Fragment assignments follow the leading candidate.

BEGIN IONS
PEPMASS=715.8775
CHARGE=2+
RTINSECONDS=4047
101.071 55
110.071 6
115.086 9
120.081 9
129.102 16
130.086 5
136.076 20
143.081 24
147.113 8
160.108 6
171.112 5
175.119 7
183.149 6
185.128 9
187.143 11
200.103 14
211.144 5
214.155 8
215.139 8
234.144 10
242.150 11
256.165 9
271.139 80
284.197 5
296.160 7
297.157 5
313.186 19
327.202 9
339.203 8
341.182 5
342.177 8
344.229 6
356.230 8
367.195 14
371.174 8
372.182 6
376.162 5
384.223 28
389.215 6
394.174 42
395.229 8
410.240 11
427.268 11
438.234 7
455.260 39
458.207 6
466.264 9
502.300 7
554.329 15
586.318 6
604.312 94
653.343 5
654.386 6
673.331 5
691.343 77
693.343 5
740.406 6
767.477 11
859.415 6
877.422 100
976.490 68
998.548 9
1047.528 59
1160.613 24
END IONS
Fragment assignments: 101.071 is immonium Q | 115.086 is a2 | 129.102 is y1-H2O | 130.086 is y1-NH3 | 143.081 is b2 | 147.113 is y1 | 171.112 is internal AV | 183.149 is internal PI-CO | 185.128 is internal LA | 200.103 is internal AQ | 211.144 is internal PI | 214.155 is internal QL-CO | 234.144 is y2 | 242.150 is internal QL | 271.139 is b3 | 284.197 is internal LAV | 313.186 is internal AQL | 356.230 is a4 | 367.195 is b4-NH3 | 371.174 is internal WSP | 376.162 is y3-H2O | 384.223 is b4 | 394.174 is y3 | 427.268 is a5 | 438.234 is b5-NH3 | 455.260 is b5 | 458.207 is internal SPIC[Carbamidomethyl] | 554.329 is b6 | 604.312 is y5 | 673.331 is y6-H2O | 691.343 is y6 | 740.406 is b7 | 859.415 is y7-H2O | 877.422 is y7 | 976.490 is y8 | 1047.528 is y9 | 1160.613 is y10
Call: AAQLAVWSPIC[Carbamidomethyl]SK
Certainty: confident
Lower-ranked matches: none found
Theoretical neutral mass: 1429.7388 Da | Error: +1.2 ppm | Share of listed intensity explained: 81% | Cleavages seen: 10 of 12 | Measured neutral mass: 1429.740 Da | Residues the ladder does not order: P9-I10

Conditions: This one is from Nasonia vitripennis. Proteolysis: trypsin. Recorded on Q Exactive HF.